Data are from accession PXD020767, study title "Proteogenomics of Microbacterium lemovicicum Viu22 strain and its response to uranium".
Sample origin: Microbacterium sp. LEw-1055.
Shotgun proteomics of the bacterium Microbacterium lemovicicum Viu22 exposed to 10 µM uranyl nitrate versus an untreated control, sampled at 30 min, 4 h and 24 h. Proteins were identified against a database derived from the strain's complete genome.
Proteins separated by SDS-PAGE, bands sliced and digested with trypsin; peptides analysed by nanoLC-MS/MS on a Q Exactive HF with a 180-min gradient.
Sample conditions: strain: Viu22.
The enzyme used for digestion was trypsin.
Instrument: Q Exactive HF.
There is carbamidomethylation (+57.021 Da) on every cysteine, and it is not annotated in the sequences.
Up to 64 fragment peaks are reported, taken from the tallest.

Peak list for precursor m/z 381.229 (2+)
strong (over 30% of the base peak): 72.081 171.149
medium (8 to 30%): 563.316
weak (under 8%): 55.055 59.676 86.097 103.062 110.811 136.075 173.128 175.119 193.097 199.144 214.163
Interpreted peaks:
mz,ion
72.08,Imm-V
86.10,Imm-L/I
171.15,a2
175.12,y1
199.14,b2
563.32,y5
Proposed sequence: VVSLSTR (0.75)
Neutral mass: 760.443 Da